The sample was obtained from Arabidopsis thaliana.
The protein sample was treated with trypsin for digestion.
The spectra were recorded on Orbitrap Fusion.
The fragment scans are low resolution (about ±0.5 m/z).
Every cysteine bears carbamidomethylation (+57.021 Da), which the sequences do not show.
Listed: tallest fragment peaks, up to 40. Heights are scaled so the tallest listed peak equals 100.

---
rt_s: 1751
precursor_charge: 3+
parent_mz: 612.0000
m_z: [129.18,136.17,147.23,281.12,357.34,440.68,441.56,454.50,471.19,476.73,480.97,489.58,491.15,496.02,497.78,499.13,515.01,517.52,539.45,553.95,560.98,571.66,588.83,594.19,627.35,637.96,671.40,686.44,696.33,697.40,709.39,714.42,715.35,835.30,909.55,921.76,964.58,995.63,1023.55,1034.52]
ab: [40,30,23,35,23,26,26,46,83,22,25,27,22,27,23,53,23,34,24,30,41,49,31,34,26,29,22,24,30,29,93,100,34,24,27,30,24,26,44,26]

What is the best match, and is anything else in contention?
RVTNVGSPNSIYSVNVK
Posterior probability: 0.99
Close rivals: none

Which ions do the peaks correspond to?
129.18 a(1) or y(1)-H2O; 136.17 immonium Y; 147.23 y(1); 357.34 b(3); 471.19 b(4); 497.78 b(10)-H2O++; 560.98 y(10)++; 627.35 b(6); 686.44 a(7); 696.33 b(7)-H2O; 709.39 y(6); 714.42 b(7); 715.35 b(7) 13C; 909.55 y(8); 1023.55 y(9)

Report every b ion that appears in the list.
b3, b4, b6 and b7.

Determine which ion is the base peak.
m/z 714.42, ion b(7), the first 7 residues (RVTNVGS), charge 1+.